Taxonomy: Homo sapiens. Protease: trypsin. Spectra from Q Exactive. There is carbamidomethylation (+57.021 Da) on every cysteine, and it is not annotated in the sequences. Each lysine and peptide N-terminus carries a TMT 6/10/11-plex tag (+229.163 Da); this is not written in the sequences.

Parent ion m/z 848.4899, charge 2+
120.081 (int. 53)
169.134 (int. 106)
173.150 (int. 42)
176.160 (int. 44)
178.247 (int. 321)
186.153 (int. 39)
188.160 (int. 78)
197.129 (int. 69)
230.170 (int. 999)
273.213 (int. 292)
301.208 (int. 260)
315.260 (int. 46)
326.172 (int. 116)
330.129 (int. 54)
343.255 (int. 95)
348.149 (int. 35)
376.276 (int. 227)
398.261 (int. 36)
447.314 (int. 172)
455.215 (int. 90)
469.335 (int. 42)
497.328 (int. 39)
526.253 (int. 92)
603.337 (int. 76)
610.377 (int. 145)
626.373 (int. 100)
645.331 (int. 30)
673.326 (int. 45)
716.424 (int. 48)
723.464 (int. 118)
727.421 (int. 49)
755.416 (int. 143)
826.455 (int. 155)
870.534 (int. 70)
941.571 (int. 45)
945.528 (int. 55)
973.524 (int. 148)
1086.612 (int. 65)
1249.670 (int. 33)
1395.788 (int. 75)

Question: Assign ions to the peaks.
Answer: 376.276 = y1, 447.314 = y2, 610.377 = y3, 723.464 = y4, 870.534 = y5, 941.571 = y6, 1395.788 = y10, 301.208 = b1, 398.261 = b2, 497.328 = b3, 626.373 = b4, 755.416 = b5, 826.455 = b6, 973.524 = b7, 1086.612 = b8, 1249.670 = b9, 273.213 = a1, 469.335 = a3, 727.421 = a5, 945.528 = a7, 169.134 = int. PV-CO, 197.129 = int. PV, 326.172 = int. PVE, 330.129 = int. EEA, 455.215 = int. PVEE, 526.253 = int. PVEEA, 673.326 = int. PVEEAF, 120.081 = immonium F, 230.170 = intact tag

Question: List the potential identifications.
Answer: {"APVEEAFLYAK": 0.99}

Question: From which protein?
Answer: Xaa-Pro aminopeptidase 3 (XPNPEP3, Q9NQH7), residues 275 to 285.

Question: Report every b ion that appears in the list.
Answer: b1, b2, b3, b4, b5, b6, b7, b8 and b9.

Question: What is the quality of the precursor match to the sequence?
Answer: The theoretical value, m/z 848.4897, yields a relative error of +0.2 ppm.